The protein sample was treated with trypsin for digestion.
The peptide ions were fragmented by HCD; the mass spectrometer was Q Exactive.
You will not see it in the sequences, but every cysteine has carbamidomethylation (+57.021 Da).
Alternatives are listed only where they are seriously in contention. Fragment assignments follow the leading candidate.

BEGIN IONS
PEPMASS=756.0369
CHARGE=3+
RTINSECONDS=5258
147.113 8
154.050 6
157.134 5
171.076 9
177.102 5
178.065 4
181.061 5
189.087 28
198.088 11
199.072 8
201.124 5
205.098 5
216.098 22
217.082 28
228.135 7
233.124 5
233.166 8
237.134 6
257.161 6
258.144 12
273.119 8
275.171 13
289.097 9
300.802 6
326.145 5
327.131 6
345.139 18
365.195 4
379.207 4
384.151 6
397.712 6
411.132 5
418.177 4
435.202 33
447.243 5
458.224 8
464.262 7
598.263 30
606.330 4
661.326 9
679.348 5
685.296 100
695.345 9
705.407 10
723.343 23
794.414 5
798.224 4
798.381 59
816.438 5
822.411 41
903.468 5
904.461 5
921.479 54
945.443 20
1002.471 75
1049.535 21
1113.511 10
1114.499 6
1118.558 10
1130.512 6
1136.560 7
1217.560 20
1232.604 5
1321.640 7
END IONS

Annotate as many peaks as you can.
y5 at 685.296, y8 at 1002.471, y6 at 798.381, b8 at 921.479, b7 at 822.411, y3 at 435.202, y4 at 598.263, a2 at 189.087, b2 at 217.082, b6 at 723.343, internal QS at 216.098, b9 at 1049.535, y10 at 1217.560, y7 at 945.443, b3 at 345.139, y2 at 275.171, y2-NH3 at 258.144, internal QS-H2O at 198.088, b10-H2O at 1118.558, y9-NH3 at 1113.511, internal CQ at 289.097, a6 at 695.345, b12++ at 661.326, y1 at 147.113, internal SQG at 273.119, b2-H2O at 199.072, b4 at 458.224, b12 at 1321.640, internal QHVV at 464.262, internal VQ at 228.135, b10 at 1136.560, internal HV at 237.134, b3-H2O at 327.131, y2-H2O at 257.161, internal SYC at 411.132, internal IS at 201.124, internal GF-CO at 177.102, a7 at 794.414, b8-H2O at 903.468, internal GF at 205.098, y3-NH3 at 418.177, internal QHV at 365.195, internal LQH at 379.207

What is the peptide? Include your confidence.
1. SEQLQHVVQSQGFISYCQK, near certain

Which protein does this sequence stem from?
Protein transport protein Sec31A (Sec31a, Q9Z2Q1), residues 441 to 459.

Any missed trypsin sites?
No.

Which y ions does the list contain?
y1, y2, y3, y4, y5, y6, y7, y8 and y10.

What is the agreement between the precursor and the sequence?
The m/z should be 756.0355 in theory, so the error is +1.8 ppm.